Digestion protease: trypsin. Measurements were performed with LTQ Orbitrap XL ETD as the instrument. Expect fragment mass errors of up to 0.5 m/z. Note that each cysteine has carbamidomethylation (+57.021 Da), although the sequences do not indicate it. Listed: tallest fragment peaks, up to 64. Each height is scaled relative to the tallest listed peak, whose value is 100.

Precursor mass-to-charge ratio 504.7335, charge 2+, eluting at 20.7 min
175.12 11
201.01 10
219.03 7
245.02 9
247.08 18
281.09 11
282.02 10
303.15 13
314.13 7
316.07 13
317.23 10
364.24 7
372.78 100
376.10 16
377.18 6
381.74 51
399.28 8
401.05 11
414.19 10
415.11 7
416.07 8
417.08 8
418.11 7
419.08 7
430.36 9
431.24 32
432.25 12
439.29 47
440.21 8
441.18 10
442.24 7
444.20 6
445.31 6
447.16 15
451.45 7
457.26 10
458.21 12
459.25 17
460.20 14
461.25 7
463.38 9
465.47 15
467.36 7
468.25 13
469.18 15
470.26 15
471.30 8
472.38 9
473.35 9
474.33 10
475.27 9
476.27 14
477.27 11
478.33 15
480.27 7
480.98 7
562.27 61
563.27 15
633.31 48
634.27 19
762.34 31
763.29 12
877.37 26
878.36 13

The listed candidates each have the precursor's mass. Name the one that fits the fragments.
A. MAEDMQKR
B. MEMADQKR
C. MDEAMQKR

Option C: MDEAMQKR. Ion types: b and y; matched: 9 for A, 7 for B and 15 for C.

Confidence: 99%
Ion assignments: y1 = 175.12, y2 = 303.15, y3 = 431.24, y4 = 562.27, y5 = 633.31, y6 = 762.34, y6++ = 381.74, y7 = 877.37, y7++ = 439.29, b2 = 247.08, b3 = 376.10, b4 = 447.16, y3-NH3 = 414.19, y6-H2O++ = 372.78, a2 = 219.03, a4 = 419.08, y3 isotope = 432.25, y4 isotope = 563.27, y5 isotope = 634.27, y6 isotope = 763.29, y7 isotope = 878.36